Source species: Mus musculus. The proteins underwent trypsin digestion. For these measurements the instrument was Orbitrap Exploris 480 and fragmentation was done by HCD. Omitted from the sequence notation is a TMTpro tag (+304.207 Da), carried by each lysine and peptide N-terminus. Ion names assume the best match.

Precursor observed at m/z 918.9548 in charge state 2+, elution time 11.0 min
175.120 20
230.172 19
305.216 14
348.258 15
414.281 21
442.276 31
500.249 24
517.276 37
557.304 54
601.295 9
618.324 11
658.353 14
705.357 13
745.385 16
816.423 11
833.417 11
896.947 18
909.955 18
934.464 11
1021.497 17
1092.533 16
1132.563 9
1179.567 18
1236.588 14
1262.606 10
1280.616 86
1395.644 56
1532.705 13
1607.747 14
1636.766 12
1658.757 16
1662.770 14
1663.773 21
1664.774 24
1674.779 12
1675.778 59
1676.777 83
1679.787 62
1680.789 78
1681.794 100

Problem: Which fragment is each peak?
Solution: 175.12 -> y1+, 305.22 -> intact tag, 414.28 -> a1+, 442.28 -> b1+, 500.25 -> y5-NH3+, 517.28 -> y5+, 557.30 -> b2+, 601.30 -> y6-NH3+, 618.32 -> y6+, 658.35 -> b3+, 705.36 -> y7+, 745.39 -> b4+, 816.42 -> b5+, 833.42 -> y8+, 909.96 -> p-H2O++, 934.46 -> y9+, 1021.50 -> y10+, 1092.53 -> y11+, 1132.56 -> b8+, 1179.57 -> y12+, 1262.61 -> y13-H2O+, 1280.62 -> y13+, 1395.64 -> y14+

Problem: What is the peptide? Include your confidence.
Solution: HDTSASTQSTPASSR
Est. probability: 90%

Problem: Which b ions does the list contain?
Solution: b1, b2, b3, b4, b5 and b8.

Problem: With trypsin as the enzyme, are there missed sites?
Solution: Count: 0.